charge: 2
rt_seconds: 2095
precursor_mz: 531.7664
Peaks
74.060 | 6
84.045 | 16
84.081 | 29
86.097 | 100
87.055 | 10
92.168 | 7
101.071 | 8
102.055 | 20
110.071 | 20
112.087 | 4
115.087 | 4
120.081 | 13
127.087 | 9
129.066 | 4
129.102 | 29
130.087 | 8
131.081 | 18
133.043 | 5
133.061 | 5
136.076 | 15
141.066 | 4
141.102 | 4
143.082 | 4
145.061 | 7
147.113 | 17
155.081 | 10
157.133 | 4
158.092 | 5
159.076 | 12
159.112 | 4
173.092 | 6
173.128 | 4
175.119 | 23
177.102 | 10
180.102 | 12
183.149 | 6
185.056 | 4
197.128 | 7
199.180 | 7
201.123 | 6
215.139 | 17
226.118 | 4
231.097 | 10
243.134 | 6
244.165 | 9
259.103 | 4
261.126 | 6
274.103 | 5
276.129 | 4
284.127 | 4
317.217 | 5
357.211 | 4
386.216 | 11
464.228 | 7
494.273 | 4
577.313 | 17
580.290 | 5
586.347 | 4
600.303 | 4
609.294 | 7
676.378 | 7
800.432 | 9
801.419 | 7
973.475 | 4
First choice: SGNQVLSMAR
Estimated confidence: 90%
Modifications: none; Calculated monoisotopic mass: 1061.5288 Da; Precursor mass error: -9.9 ppm; Explained intensity: 32%; Protein: Copine-9 (Cpne9, Q1RLL3); Position in protein: 503-512; Residues whose order the peaks leave open: S1-G2, S7-A9
Labelled peaks:
86.097 → imm. L/I
175.119 → y1
577.313 → y5
84.045 → imm. Q-NH3
87.055 → imm. N
101.071 → imm. Q
464.228 → y4
676.378 → y6
145.061 → b2
158.092 → y1-NH3
112.087 → imm. R-NH3
259.103 → b3

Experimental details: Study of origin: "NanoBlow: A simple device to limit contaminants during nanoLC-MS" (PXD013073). Sampled organism(s): Mus musculus. Experimental condition: material: brain tryptic digest; dose: 100 ng peptide injected. Digestion: trypsin. Run on Q Exactive, fragmented with HCD.